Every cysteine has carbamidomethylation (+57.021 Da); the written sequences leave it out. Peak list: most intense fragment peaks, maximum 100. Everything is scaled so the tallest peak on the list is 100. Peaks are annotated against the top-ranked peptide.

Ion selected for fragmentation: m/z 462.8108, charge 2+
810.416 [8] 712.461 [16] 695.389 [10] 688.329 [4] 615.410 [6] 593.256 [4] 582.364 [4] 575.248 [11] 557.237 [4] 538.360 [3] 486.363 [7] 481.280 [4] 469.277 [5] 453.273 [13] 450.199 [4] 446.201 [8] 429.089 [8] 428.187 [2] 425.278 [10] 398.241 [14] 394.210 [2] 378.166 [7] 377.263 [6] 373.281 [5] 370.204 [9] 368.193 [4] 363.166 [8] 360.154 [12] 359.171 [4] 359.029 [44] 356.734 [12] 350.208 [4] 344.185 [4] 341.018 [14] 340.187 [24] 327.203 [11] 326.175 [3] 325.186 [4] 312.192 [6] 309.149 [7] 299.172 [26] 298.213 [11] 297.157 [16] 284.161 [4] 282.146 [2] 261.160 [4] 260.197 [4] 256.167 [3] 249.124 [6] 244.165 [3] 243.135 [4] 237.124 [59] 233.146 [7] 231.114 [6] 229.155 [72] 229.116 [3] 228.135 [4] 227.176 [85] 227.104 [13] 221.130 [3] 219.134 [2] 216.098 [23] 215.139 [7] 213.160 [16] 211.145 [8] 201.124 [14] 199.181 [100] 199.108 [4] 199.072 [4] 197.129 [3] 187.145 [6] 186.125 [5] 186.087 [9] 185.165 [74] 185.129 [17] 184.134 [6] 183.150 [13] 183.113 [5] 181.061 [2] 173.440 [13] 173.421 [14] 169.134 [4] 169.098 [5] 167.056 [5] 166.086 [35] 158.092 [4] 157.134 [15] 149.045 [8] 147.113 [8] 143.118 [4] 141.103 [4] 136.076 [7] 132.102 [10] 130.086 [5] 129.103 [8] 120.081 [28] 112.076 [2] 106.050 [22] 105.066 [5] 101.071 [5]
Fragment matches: 129.103 is y1-H2O; 130.086 is y1-NH3; 147.113 is y1; 185.165 is a2; 213.160 is b2; 260.197 is y2; 356.734 is y6²⁺; 373.281 is y3; 486.363 is y4; 615.410 is y5; 712.461 is y6
Top hit: LVPELLLK [90%]
Modifications: none
Calculated mass: 923.6056 Da
Error: +1.6 ppm
Intensity explained: 13%

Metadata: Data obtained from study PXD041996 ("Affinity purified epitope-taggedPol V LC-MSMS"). The sample originates from Arabidopsis thaliana. Conditions of this sample: strain: T87 cell line; material: cultured cells; genotype: stably expressing 3xFLAG-10xHis-NRPE1 and GFP; extract: anti-FLAG affinity purified Pol V complex; medium: JPL3 medium. Peptides were produced with trypsin as the protease. Run on Q Exactive, fragmented with HCD.